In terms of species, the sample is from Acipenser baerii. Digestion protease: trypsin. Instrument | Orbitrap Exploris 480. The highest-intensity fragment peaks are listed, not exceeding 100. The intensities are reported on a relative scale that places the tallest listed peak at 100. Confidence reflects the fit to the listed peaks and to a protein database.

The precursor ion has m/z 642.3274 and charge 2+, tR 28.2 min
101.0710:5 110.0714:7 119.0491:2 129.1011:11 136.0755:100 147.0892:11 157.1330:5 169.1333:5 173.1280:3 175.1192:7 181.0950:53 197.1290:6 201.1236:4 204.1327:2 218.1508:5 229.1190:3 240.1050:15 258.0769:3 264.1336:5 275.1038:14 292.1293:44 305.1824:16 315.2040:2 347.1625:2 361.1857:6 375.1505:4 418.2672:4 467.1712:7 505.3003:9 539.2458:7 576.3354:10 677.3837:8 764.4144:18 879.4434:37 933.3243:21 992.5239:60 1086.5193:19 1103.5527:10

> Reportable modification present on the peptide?
Nope.

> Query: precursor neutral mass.
M = (m/z − 1.00728) × 2 = 1282.640 Da.

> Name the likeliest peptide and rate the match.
{"YQLDSTASISAK": 0.99}

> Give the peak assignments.
101.0710 imm(Q)
129.1011 y(1)-H2O
136.0755 imm(Y)
201.1236 y(2)-NH3
218.1508 y(2)
229.1190 int(LD)
264.1336 a(2)
275.1038 b(2)-NH3
292.1293 b(2)
305.1824 y(3)
375.1505 int(DSTA)
418.2672 y(4)
505.3003 y(5)
576.3354 y(6)
677.3837 y(7)
764.4144 y(8)
879.4434 y(9)
992.5239 y(10)
1103.5527 y(11)-NH3

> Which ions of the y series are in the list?
y2, y3, y4, y5, y6, y7, y8, y9 and y10.

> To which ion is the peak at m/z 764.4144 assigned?
The ion y(8) gives the peak at m/z 764.4144; it corresponds to the last 8 residues (STASISAK), charge 1+.

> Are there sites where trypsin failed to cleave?
None were missed.

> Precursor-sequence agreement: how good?
Error in ppm: -0.2 (calculated m/z 642.3275).